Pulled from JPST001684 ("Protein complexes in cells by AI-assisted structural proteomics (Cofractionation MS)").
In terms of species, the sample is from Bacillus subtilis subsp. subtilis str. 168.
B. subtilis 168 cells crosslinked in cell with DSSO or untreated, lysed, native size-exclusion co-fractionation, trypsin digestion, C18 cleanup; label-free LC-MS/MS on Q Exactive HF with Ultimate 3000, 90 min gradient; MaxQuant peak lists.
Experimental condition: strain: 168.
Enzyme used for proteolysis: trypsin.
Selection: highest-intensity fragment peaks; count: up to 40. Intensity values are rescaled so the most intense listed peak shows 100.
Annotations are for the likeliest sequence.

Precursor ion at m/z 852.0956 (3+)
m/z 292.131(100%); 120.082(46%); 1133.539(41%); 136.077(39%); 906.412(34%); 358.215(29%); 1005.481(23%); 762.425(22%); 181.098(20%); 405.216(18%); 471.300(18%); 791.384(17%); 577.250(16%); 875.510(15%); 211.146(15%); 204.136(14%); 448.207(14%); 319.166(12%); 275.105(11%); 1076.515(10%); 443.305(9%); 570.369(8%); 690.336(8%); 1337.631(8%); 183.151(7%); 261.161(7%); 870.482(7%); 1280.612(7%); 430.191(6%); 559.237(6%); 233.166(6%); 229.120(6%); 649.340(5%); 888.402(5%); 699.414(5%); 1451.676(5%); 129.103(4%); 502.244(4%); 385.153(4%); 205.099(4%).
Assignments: 204.136: y2, 319.166: y3, 448.207: y4, 577.250: y5, 690.336: y6, 791.384: y7, 906.412: y8, 1005.481: y9, 1076.515: y10, 1133.539: y11, 1280.612: y12, 1337.631: y13, 1451.676: y14, 292.131: b2, 405.216: b3, 762.425: b6, 875.510: b7, 129.103: y1-H2O, 559.237: y5-H2O, 888.402: y8-H2O, 275.105: b2-NH3, 183.151: internal-IP-CO, 205.099: internal-GF, 211.146: internal-IP, 229.120: internal-VE, 233.166: internal-LF-CO, 261.161: internal-LF, 358.215: internal-PLF, 471.300: internal-IPLF, 570.369: internal-PLFIV, 699.414: internal-PLFIVE, 120.082: Imm-F, 136.077: Imm-Y
Suggested sequence: YQIPLFIVENGFGAVDTLEEDGK - very strong, 99%
Modifications: none
Chemical formula: C117H176N26O38
Calculated mass: 2553.2639 Da
Intensity explained: 92%
Backbone bonds with an ion: 17 of 22
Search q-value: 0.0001
Protein match: Aryl-phospho-beta-D-glucosidase BglA (bglA, P42973)
Residues: 369-391
Neutral mass: 2553.265 Da
Stretches of unproven order: Y1-Q2, P4-F6, V8-E9, G22-K23